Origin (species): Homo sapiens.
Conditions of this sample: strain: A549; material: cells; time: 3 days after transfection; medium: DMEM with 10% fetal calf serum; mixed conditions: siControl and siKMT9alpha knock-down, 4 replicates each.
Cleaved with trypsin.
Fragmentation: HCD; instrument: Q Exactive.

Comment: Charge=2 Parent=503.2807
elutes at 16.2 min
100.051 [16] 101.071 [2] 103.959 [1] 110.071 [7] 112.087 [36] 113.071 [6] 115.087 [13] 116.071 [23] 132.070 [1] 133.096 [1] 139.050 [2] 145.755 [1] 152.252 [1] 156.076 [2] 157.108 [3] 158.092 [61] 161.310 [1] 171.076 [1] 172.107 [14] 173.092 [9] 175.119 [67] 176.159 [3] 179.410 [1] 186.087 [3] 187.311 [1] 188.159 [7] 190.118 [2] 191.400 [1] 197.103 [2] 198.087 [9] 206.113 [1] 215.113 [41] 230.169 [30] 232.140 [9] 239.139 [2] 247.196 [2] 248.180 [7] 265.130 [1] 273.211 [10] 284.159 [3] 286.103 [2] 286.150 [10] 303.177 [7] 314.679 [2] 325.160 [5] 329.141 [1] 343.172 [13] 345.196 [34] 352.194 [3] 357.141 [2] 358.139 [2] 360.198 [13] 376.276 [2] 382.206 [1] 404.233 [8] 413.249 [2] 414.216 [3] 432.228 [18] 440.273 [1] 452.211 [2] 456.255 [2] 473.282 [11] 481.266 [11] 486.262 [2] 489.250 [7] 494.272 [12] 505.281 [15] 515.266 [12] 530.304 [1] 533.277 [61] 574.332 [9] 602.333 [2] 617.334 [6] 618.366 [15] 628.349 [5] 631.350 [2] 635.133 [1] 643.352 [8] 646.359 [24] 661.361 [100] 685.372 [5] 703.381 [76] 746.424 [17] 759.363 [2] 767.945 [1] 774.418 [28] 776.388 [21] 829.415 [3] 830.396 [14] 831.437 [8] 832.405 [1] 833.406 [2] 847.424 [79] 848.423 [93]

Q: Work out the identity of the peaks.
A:
175.119: y1
232.140: y2
303.177: y3
360.198: y4
473.282: y5
574.332: y6
661.361: y7
345.196: b1
432.228: b2
533.277: b3
646.359: b4
703.381: b5
774.418: b6
831.437: b7
157.108: y1-H2O
158.092: y1-NH3
215.113: y2-NH3
286.150: y3-NH3
343.172: y4-NH3
456.255: y5-NH3
643.352: y7-H2O
414.216: b2-H2O
515.266: b3-H2O
628.349: b4-H2O
685.372: b5-H2O
404.233: a2
505.281: a3
618.366: a4
746.424: a6
494.272: p-H2O(2+)
186.087: int(GAG)
112.087: imm. R-NH3
230.169: tag ion

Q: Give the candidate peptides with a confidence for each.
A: {"(tmt)-DSTLGAGR": 0.99}

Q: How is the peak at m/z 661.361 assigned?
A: Ion y7 is the peak at m/z 661.361: the last 7 residues (STLGAGR), charge 1+.

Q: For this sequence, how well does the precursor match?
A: Calc. m/z 503.2800, error +1.5 ppm.

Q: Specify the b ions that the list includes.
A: b1, b2, b3, b4, b5, b6 and b7.